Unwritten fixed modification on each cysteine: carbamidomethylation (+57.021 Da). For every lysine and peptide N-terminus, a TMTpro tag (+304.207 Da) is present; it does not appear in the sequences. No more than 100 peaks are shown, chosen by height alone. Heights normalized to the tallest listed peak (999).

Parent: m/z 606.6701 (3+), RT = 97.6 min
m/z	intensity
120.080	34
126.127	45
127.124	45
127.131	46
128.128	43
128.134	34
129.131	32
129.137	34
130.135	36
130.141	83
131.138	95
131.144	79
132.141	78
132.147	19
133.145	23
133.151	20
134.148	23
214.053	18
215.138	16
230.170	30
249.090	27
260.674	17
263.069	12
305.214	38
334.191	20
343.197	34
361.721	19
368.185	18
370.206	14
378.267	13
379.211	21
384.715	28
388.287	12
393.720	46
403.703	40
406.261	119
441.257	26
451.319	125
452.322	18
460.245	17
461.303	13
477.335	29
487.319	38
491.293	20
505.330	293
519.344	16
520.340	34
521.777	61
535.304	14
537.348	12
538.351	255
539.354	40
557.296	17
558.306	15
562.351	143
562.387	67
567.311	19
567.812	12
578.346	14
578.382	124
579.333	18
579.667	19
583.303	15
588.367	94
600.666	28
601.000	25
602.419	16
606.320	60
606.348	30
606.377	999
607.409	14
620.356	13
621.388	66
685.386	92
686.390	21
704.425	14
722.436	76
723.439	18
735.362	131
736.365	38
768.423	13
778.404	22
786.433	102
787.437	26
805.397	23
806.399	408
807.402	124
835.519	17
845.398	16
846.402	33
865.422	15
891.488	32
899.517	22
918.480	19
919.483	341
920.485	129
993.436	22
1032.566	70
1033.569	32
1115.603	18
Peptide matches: {"WDEALLTM[+15.9949]SK": 0.99}
Modified residues: oxidation on M8; Formula: C69[13C]14H134N14[15N]4O24S; Calculated monoisotopic mass: 1816.9890 Da; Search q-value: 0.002; Protein: Peptidyl-prolyl cis-trans isomerase FKBP3 (FKBP3, Q00688); Protein positions: 175-184; Protein's organism: Homo sapiens; Neutral mass: 1816.988 Da; Order taken from the database: D2-E3
Peak labels: 126.127 is tag reporter | 127.124 is tag reporter | 127.131 is tag reporter | 128.128 is tag reporter | 128.134 is tag reporter | 129.131 is tag reporter | 129.137 is tag reporter | 130.135 is tag reporter | 130.141 is tag reporter | 131.138 is tag reporter | 131.144 is tag reporter | 132.141 is tag reporter | 132.147 is tag reporter | 133.145 is tag reporter | 133.151 is tag reporter | 134.148 is tag reporter | 215.138 is LT internal | 249.090 is TM[+15.9949] internal | 260.674 is y2-H2O^2 | 305.214 is intact tag | 334.191 is y3-H2O^2 | 343.197 is y3^2 | 361.721 is y4-CH4SO^2 | 384.715 is y4-H2O^2 | 393.720 is y4^2 | 441.257 is y5-H2O^2 | 451.319 is y1 | 452.322 is y1 M+1 | 491.293 is b1 | 520.340 is y2-H2O | 538.351 is y2 | 539.354 is y2 M+1 | 600.666 is precursor-H2O^3 | 601.000 is precursor-H2O^3 M+1 | 621.388 is y3-CH4SO | 685.386 is y3 | 686.390 is y3 M+1 | 722.436 is y4-CH4SO | 723.439 is y4-CH4SO M+1 | 735.362 is b3 | 736.365 is b3 M+1 | 768.423 is y4-H2O | 778.404 is a4 | 786.433 is y4 | 787.437 is y4 M+1 | 806.399 is b4 | 807.402 is b4 M+1 | 835.519 is y5-CH4SO | 891.488 is a5 | 899.517 is y5 | 919.483 is b5 | 920.485 is b5 M+1 | 1032.566 is b6 | 1033.569 is b6 M+1 | 1115.603 is b7-H2O

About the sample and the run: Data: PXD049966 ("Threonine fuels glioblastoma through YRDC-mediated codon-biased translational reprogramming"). The sample was prepared from Homo sapiens. Conditions of this sample: strain: GSC456; material: glioblastoma stem cells; health: glioblastoma; fraction: 04. The enzyme used for digestion was trypsin. Setup: Orbitrap Fusion Lumos, HCD.